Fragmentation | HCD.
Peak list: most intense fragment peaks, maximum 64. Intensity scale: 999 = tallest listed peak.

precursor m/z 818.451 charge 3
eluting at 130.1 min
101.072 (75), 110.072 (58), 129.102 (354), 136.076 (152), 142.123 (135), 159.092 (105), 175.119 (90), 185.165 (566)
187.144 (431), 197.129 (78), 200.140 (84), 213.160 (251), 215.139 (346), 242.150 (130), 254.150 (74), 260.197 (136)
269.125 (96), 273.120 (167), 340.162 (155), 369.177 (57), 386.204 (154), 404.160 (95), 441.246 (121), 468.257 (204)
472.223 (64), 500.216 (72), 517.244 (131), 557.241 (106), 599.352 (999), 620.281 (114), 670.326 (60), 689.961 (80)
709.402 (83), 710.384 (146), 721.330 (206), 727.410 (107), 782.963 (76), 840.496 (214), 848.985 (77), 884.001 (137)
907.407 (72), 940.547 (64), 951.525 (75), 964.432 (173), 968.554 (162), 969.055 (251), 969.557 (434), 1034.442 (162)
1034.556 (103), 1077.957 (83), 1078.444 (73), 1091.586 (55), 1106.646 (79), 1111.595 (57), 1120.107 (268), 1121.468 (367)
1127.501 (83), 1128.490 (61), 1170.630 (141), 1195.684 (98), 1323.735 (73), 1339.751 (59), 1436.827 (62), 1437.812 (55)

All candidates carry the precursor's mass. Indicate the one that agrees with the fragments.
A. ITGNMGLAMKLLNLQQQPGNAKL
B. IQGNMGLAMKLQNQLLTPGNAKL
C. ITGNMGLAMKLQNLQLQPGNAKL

Answer: C
Matched b and y ions per candidate: 16 for A, 4 for B and 18 for C.

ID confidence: 0.99
Interpreted peaks:
m/z 101.072: Imm-Q
m/z 187.144: a2
m/z 197.129: b2-H2O
m/z 200.140: int. AK
m/z 215.139: b2
m/z 242.150: int. LQ
m/z 254.150: b3-H2O
m/z 260.197: y2
m/z 269.125: int. PGN
m/z 273.120: int. TGN
m/z 340.162: int. PGNA
m/z 369.177: b4-NH3
m/z 386.204: b4
m/z 404.160: int. TGNM
m/z 468.257: int. PGNAK
m/z 500.216: b5-NH3
m/z 517.244: b5
m/z 557.241: b6-NH3
m/z 599.352: y6
m/z 670.326: b7-NH3
m/z 710.384: y7-NH3
m/z 727.410: y7
m/z 782.963: y14²⁺
m/z 840.496: y8
m/z 884.001: y16²⁺
m/z 940.547: y17²⁺
m/z 951.525: y9-NH3
m/z 968.554: y9
m/z 969.055: y18²⁺
m/z 969.557: y18²⁺ 13C
m/z 1091.586: y20²⁺
m/z 1111.595: y21-NH3²⁺
m/z 1120.107: y21²⁺
m/z 1170.630: y22²⁺
m/z 1195.684: y11
m/z 1323.735: y12
m/z 1436.827: y13